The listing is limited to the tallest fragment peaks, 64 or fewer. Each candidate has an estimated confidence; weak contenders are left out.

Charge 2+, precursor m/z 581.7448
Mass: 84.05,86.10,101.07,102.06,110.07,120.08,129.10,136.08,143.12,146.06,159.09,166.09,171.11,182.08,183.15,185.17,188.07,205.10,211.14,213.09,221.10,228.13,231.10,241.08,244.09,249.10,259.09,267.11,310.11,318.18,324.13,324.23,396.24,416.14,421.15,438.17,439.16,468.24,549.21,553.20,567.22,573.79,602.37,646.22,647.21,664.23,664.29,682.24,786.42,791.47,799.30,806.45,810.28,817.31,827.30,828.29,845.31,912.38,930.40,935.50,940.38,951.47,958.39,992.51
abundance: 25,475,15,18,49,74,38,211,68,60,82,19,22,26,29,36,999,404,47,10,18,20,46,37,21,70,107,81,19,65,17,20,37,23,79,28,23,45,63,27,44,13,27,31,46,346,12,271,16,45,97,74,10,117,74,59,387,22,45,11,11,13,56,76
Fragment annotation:
205.10  y1
318.18  y2
267.11  b2
324.13  b3
439.16  b4
567.22  b5
682.24  b6
845.31  b7
958.39  b8
249.10  b2-H2O
421.15  b4-H2O
549.21  b5-H2O
664.23  b6-H2O
827.30  b7-H2O
940.38  b8-H2O
102.06  a1
817.31  a7
930.40  a8
244.09  internal DQ
310.11  internal HGD
416.14  internal GDQD
438.17  internal HGDQ
84.05  immonium E-H2O
86.10  immonium L/I
101.07  immonium Q
110.07  immonium H
136.08  immonium Y
159.09  immonium W
Call: EHGDQDYIW [0.99]
Modifications: none
Elemental formula: C52H67N13O18
Bond coverage: 7 of 8
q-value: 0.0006
From protein: Bax inhibitor 1 (TMBIM6, P55061)
Residues: 197-205
Protein's organism: Homo sapiens

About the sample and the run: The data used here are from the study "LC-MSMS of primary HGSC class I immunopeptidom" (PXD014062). Sample origin: Homo sapiens. Conditions of this sample: material: ovarian tumor tissue; clinical group: high-grade serous ovarian carcinoma; extract: MHC class I immunoprecipitated peptides (W6/32). Keep in mind that nobody digested this sample with a protease before measuring it. The instrument used was Q Exactive HF.